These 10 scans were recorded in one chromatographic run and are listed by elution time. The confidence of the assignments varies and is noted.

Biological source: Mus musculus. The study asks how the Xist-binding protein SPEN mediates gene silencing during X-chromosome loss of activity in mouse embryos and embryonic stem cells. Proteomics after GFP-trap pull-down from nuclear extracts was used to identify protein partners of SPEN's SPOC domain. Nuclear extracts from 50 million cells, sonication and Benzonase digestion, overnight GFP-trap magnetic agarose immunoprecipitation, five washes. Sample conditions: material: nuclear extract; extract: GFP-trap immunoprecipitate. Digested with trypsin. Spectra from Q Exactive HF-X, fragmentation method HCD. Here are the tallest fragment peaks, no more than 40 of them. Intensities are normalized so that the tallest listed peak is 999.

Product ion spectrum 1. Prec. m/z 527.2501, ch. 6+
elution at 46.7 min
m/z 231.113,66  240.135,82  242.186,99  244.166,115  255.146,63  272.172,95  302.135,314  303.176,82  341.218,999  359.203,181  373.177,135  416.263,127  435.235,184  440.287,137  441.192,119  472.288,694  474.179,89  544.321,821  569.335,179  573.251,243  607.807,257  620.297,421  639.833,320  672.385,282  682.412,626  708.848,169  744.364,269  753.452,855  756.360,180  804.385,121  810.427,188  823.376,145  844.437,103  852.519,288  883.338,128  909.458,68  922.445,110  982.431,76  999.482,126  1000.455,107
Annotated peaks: y6 at 756.36 | y8 +DK at 999.48 | y10(2+) +SK at 607.81 | y12(2+) +AM at 708.85 | y13(2+) +A at 744.36 | b6 at 573.25 | b3-18 at 240.14
Possible sequences:
1) VTGEADVEFATHEDAVAAMSKDKANMQHR | uncertain, 55%
2) anything else | uncertain, 45%
Likely co-fragmented peptide: SDVALEVPPK [z=2] - y2 at 244.17 | b3 at 302.14 | y3 at 341.22 | y4 at 440.29 | y6 at 682.41 | y7 at 753.45 | y8 at 852.52

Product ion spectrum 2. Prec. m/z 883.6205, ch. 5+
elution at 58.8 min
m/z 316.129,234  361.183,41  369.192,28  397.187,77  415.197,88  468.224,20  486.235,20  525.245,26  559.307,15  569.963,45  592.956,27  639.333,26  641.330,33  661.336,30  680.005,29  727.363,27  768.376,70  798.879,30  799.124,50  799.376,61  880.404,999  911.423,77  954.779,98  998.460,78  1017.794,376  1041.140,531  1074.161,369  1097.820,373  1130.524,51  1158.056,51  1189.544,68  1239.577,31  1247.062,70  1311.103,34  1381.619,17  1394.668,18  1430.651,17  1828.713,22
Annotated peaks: y10(2+) at 639.33 | y15(3+) at 641.33 | y18(2+) +YDD at 1158.06 | y19(2+) +Y at 1239.58 | b5 at 661.34 | b12(2+) at 768.38 | b18(2+) at 1189.54 | b19(2+) +D at 1247.06 | b20(2+) +K at 1311.10 | b32(3+) at 1381.62
Possible sequences:
1) LRFEDRIPTYEDQWSYYDDKQPYQPRPFENQHPR | probable, 90%
Intensity explained: 10% | Backbone bonds with an ion: 9 of 33 | From protein: Tight junction protein 1 (Tjp1, P39447) | Taxon: Mus musculus | Order not fixed by the main ion series: L1-D5, R6-D12, Q13-S15, Y17-D18, Q21-Q24, P25-H32, P33-R34

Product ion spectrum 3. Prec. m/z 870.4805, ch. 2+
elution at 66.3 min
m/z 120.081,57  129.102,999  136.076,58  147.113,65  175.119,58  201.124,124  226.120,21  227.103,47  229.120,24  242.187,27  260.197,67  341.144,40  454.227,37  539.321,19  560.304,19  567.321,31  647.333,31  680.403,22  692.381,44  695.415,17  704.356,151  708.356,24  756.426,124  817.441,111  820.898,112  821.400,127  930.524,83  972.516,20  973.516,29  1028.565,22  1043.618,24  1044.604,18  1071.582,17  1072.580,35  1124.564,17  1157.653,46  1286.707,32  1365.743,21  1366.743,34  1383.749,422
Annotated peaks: y1 +K at 147.11 | y2 +L at 260.20 | y5 +NGE at 560.30 | y6 +S at 647.33 | y7 +G at 704.36 | y8 +L at 817.44 | y9 +L at 930.52 | y10 +L at 1043.62 | y11 +N at 1157.65 | y12 +E at 1286.71 | y13 +P at 1383.75 | y13(2+) at 692.38 | y14(2+) +K at 756.43 | b2 +DI at 229.12 | y1-18 at 129.10 | y2-18 at 242.19 | y13-18 at 1365.74 | a2 at 201.12 | internal PE at 227.10 | internal PEN at 341.14 | internal PENL at 454.23 | internal PENLLL at 680.40 | y13-18 13C at 1366.74
Possible sequences:
1) DIKPENLLLGSNGELK | secure, 99%
Intensity explained: 79% | Backbone bonds with an ion: 12 of 15 | From protein: Aurora kinase A (Aurka, P97477) | Taxon: Mus musculus | Order not fixed by the main ion series: D1-I2, N12-E14

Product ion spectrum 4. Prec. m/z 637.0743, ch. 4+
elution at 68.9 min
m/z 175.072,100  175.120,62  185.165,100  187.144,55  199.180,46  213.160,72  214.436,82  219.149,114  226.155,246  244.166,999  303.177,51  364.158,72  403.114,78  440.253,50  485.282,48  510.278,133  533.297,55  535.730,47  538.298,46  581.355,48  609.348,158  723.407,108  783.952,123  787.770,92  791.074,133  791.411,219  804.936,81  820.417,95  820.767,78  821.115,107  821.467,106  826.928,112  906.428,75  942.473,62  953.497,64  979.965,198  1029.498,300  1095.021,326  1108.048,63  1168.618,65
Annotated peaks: y2 +PK at 244.17 | y20(3+) at 791.07 | b2 +SS at 175.07 | b7(2+) at 364.16 | b10(2+) +VED at 535.73 | b16(2+) at 906.43 | b17(2+) +F at 979.97 | b18(2+) +V at 1029.50 | b19(2+) +M at 1095.02 | y2-18 at 226.16 | y20(3+) 13C at 791.41
Possible sequences:
1) SSGSHRDVEDEELTRIFVMIPK | probable, 90%
Intensity explained: 54% | Backbone bonds with an ion: 8 of 21 | From protein: RNA-binding protein 45 (Rbm45, Q8BHN5) | Taxon: Mus musculus | Order not fixed by the main ion series: G3-D7, V8-D10, E11-I16, P21-K22

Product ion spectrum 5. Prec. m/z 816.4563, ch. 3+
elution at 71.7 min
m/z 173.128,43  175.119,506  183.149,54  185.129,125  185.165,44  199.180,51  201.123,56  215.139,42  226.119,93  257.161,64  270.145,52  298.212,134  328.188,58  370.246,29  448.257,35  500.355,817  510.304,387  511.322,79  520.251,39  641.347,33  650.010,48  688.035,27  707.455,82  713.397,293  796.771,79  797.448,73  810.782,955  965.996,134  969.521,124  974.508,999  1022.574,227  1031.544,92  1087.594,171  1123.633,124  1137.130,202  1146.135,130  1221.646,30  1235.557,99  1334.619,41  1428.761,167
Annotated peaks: y1 +R at 175.12 | y4 +ILV at 500.36 | y8(2+) at 510.30 | y11(2+) +YKD at 713.40 | y18(2+) at 1146.14 | b6 at 707.46 | b8 +WE at 1022.57 | b11 +YKD at 1428.76 | b15(2+) at 974.51 | b17(2+) +IL at 1087.59 | b18(2+) +V at 1137.13 | y2-17 at 257.16 | y3-17 at 370.25 | b15-17(2+) at 966.00 | precursor-17(3+) at 810.78 | internal DRFT at 520.25
Possible sequences:
1) RLQLPVWEYKDRFTDILVR | probable, 90%
Intensity explained: 76% | Backbone bonds with an ion: 7 of 18 | From protein: ATP-dependent RNA helicase DHX15 (Dhx15, O35286) | Taxon: Mus musculus | Order not fixed by the main ion series: L2-V6, W7-E8, Y9-D11, R12-D15

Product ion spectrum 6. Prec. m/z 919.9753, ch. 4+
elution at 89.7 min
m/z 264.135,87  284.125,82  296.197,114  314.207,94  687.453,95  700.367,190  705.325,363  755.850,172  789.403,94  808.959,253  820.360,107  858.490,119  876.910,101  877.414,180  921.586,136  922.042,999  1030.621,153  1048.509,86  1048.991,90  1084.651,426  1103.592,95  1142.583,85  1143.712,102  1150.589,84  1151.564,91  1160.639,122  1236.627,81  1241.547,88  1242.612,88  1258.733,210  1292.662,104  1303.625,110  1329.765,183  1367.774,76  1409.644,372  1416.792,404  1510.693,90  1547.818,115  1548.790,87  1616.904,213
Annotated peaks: y10 at 1241.55 | y12 +PA at 1409.64 | y12(2+) at 705.33 | y13 +T at 1510.69 | y13(2+) at 755.85 | y14(2+) +E at 820.36 | y15(2+) +L at 876.91 | y18(2+) +TEI at 1048.51 | b9 at 1084.65 | b12 +PGE at 1367.77 | internal PGE at 284.13 | y15(2+) 13C at 877.41
Possible sequences:
1) LIVDVIRFQPGETLTEILETPATNEQEAEHQR | probable, 90%
Intensity explained: 32% | Backbone bonds with an ion: 8 of 31 | From protein: Ras GTPase-activating-like protein IQGAP1 (Iqgap1, Q9JKF1) | Taxon: Mus musculus | Order not fixed by the main ion series: L1-Q9, P10-E12, T13-L14, T15-I17, P21-A22, T23-R32

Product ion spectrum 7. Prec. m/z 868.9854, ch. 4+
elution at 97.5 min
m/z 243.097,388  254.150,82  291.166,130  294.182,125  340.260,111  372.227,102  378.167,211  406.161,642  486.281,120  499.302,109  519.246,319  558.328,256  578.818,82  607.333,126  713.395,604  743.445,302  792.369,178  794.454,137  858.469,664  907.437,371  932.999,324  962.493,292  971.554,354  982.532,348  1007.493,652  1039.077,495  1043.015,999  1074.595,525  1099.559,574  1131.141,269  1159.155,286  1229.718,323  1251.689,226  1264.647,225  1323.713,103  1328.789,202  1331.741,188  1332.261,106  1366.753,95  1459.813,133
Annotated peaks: y3 +GSK at 291.17 | y6 +GPI at 558.33 | y8 +GK at 743.45 | y8(2+) at 372.23 | y9 +D at 858.47 | y10 +I at 971.55 | y10(2+) at 486.28 | y12(2+) +NA at 578.82 | y13(2+) +G at 607.33 | b5 at 499.30 | b7 +VD at 713.40 | b13 at 1323.71 | b23(2+) at 1159.16 | b25(2+) +NA at 1251.69 | y23-18(2+) at 1131.14 | b8-18 at 794.45 | internal PVG at 254.15
Possible sequences:
1) RTGAIVDVPVGEELLGRVVDALGNAIDGKGPIGSK | probable, 90%
Intensity explained: 34% | Backbone bonds with an ion: 10 of 34 | From protein: ATP synthase F(1) complex subunit alpha, mitochondrial (Atp5f1a, Q03265) | Taxon: Mus musculus | Order not fixed by the main ion series: R1-I5, V6-D7, V8-E13, L14-L22, N24-A25, G28-K29, G30-I32, G33-K35

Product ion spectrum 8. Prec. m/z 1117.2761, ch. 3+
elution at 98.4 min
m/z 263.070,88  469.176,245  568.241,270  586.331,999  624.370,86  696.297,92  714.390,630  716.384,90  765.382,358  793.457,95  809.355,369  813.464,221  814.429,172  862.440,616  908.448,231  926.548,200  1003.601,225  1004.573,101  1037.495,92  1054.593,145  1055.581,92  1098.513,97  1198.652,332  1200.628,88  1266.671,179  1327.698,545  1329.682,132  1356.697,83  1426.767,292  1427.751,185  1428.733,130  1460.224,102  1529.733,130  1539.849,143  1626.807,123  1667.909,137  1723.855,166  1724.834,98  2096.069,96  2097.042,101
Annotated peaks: y14 at 1529.73 | y14(2+) at 765.38 | y15 +P at 1626.81 | y16 +P at 1723.86 | y16(2+) at 862.44 | y24(2+) at 1266.67 | b6 at 624.37 | y9-17 at 1037.50
Possible sequences:
1) TQPLALPPPPPPPLPLPPPPSPPLADEQPEPR | uncertain, 60%
2) anything else | uncertain, 40%

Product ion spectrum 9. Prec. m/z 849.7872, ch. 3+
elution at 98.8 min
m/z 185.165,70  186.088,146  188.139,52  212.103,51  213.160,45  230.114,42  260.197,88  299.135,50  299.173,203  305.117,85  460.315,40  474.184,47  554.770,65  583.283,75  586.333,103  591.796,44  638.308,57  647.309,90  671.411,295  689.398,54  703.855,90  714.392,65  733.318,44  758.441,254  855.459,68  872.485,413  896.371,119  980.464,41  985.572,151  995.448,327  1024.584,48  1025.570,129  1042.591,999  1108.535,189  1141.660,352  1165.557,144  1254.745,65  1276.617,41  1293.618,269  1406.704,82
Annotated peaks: y2 +LK at 260.20 | y4 +SI at 460.32 | y6 +PN at 671.41 | y7 +S at 758.44 | y8 +N at 872.49 | y9 +L at 985.57 | y10 +G at 1042.59 | y11 +V at 1141.66 | y12 +L at 1254.75 | b3 +GAT at 230.11 | b5 +DE at 474.18 | b7 +MK at 733.32 | b9 +YV at 995.45 | b10 +L at 1108.54 | b10(2+) at 554.77 | b11 +G at 1165.56 | b11(2+) at 583.28 | b12 +Q at 1293.62 | b12(2+) at 647.31 | b13 +L at 1406.70 | b13(2+) at 703.86 | y8-17 at 855.46 | y10-18 at 1024.58 | y10-17 at 1025.57 | b3-18 at 212.10 | b12-18(2+) at 638.31 | internal VL-28 at 185.17 | internal GQ at 186.09 | internal VL at 213.16 | internal NSP at 299.14 | internal LGQ at 299.17
Possible sequences:
1) GATDEMKYVLGQLVGLNSPNSILK | secure, 99%
Intensity explained: 89% | Backbone bonds with an ion: 15 of 23 | From protein: Dual specificity protein kinase TTK (Ttk, P35761) | Taxon: Mus musculus | Order not fixed by the main ion series: G1-T3, D4-E5, M6-K7, Y8-V9, P19-N20, S21-I22, L23-K24

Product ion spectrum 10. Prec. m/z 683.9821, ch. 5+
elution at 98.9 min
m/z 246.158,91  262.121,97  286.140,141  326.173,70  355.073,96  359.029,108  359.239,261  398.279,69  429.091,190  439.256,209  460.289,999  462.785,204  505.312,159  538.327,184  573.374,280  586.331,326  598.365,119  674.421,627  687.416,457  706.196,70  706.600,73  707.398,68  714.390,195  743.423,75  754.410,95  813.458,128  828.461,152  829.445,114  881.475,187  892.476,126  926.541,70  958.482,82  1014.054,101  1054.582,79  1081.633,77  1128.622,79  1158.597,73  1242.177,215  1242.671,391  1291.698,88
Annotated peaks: y2 +AR at 246.16 | y3 +I at 359.24 | y4 +T at 460.29 | y5 +I at 573.37 | y6 +N at 687.42 | y15(2+) at 881.48 | b10 at 1081.63 | b16(2+) at 892.48 | b22(2+) at 1242.18 | b22(3+) at 828.46 | b23(2+) +V at 1291.70 | internal FN at 262.12 | b22(2+) 13C at 1242.67
Possible sequences:
1) LTSKKPSPEILMSLEELEKTLDVFNITIAR | probable, 90%
Intensity explained: 47% | Backbone bonds with an ion: 10 of 29 | From protein: Intermembrane lipid transfer protein VPS13A (Vps13a, Q5H8C4) | Taxon: Mus musculus | Order not fixed by the main ion series: L1-I10, L11-E15, L17-D22, A29-R30